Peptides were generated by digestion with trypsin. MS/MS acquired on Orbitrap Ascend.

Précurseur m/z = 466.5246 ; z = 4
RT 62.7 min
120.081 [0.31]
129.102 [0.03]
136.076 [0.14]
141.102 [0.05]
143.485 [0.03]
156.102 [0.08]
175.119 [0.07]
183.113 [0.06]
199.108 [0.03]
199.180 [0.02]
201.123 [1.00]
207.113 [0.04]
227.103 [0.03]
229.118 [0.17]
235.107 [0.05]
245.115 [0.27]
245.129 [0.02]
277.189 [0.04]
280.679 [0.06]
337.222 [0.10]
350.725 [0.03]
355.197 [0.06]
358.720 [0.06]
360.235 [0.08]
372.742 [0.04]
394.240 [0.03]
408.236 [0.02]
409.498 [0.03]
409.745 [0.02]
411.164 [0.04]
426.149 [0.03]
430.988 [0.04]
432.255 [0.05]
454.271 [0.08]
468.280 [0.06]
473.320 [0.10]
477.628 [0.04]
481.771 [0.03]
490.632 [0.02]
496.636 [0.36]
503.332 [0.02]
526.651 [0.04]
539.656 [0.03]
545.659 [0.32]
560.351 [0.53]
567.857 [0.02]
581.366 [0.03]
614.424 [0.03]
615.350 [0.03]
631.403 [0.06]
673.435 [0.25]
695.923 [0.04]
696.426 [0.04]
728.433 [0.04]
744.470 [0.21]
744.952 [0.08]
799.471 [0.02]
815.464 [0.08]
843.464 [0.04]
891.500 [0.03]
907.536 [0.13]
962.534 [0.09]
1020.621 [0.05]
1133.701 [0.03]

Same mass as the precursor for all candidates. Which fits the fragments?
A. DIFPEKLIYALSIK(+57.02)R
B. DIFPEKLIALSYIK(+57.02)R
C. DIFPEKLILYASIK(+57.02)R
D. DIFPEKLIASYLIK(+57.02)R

Candidate A. b and y ions that find a matching peak: 19 for A, 13 for B, 15 for C and 13 for D.

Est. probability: 0.90
Peak identities: 201.123 is a2, 560.351 is y4, 496.636 is y12^3, 545.659 is y13^3, 120.081 is Imm-F, 673.435 is y5, 744.470 is y6, 229.118 is b2, 136.076 is Imm-Y, 907.536 is y7, 337.222 is y5^2, 473.320 is y3, 360.235 is y2, 454.271 is y7^2, 815.464 is a7, 175.119 is y1, 468.280 is PEKL internal, 280.679 is y4^2, 355.197 is PEK internal, 631.403 is y10^2, 235.107 is YA internal, 1020.621 is y8, 207.113 is YA-28 internal, 372.742 is y6^2, 696.426 is y11^2+i, 843.464 is b7, 695.923 is y11^2, 227.103 is PE internal, 409.498 is y13^4, 581.366 is PEKLI internal, 1133.701 is y9, 199.108 is PE-28 internal, 245.129 is FP internal, 409.745 is y13^4+i